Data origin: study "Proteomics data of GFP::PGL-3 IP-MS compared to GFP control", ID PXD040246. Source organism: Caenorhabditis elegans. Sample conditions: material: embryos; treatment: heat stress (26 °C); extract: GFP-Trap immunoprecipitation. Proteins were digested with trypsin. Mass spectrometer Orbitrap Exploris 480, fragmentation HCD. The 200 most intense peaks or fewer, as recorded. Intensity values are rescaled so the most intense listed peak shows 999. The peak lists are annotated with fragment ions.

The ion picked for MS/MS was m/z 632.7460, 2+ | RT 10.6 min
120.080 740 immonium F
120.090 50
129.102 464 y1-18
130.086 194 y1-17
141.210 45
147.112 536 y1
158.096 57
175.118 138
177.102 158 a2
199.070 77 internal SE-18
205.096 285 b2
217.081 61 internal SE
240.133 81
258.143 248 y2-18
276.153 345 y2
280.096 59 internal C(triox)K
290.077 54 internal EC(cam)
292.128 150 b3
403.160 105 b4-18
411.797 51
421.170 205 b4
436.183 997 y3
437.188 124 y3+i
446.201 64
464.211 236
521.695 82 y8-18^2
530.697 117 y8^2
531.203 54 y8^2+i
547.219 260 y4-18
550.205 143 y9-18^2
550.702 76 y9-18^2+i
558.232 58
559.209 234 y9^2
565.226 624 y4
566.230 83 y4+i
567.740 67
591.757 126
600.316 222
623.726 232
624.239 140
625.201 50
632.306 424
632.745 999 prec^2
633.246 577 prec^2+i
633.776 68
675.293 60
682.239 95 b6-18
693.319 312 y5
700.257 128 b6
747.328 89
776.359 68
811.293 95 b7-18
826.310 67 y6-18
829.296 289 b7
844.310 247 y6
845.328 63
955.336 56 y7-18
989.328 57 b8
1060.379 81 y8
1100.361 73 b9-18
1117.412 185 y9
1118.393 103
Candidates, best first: {"FGSEC(triox)KEC(cam)EK": 0.90}
Elemental formula: C49H77N13O22S2 | Theoretical neutral mass: 1263.4748 Da | Error: +2.1 ppm | Intensity explained: 80% | Observed mass: 1263.477 Da